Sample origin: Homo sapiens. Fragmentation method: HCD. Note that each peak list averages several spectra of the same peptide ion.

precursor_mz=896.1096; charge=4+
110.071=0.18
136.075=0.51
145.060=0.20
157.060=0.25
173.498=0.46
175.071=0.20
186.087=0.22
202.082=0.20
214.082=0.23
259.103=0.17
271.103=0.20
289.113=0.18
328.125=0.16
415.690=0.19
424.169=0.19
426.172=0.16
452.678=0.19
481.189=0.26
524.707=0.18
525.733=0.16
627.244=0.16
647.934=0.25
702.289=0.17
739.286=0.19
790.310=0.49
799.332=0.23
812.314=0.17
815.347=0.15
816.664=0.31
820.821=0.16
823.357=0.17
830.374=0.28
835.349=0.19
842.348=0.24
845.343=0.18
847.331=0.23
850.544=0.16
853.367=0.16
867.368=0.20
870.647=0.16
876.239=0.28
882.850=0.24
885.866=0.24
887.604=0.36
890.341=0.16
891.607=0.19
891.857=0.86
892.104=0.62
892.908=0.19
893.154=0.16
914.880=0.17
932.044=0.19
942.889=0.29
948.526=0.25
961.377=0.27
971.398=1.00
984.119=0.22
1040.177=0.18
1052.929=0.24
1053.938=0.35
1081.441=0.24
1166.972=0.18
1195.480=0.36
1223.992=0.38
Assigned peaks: 110.07 (immonium H), 136.08 (immonium Y), 145.06 (int. GS), 157.06 (int. SS-H2O), 175.07 (int. SS), 202.08 (int. GGS), 259.10 (int. GGGS), 289.11 (int. GGSS), 415.69 (y10²⁺), 424.17 (b10²⁺), 426.17 (b5), 452.68 (b11²⁺), 481.19 (b12²⁺), 524.71 (b13²⁺), 525.73 (y12²⁺), 627.24 (b8), 647.93 (y25³⁺), 702.29 (y26³⁺), 739.29 (b20²⁺), 790.31 (b9), 820.82 (b21²⁺), 830.37 (y10), 842.35 (y21²⁺), 845.34 (y33³⁺), 847.33 (b10), 885.87 (y22²⁺), 891.61 (p-H2O⁴⁺), 891.86 (p-NH3⁴⁺), 892.10 (p-NH3⁴⁺ M+1), 942.89 (y24²⁺), 961.38 (b12), 971.40 (y25²⁺), 1052.93 (y26²⁺), 1081.44 (y27²⁺), 1166.97 (y30²⁺), 1195.48 (y31²⁺), 1223.99 (y32²⁺)
Peptide call: HGGSSSGGYGGGSSGGGGGGYGGGSSGGGSSSGGGYGGGSSSGGHK
Certainty: strong
Mods: none | Chemical formula: C138H201N51O63 | Monoisotopic mass: 3580.4092 Da | Matched intensity: 64% | Bond coverage: 18 of 45 | Source protein: Keratin, type I cytoskeletal 10 (KRT10, P13645) | Species: Homo sapiens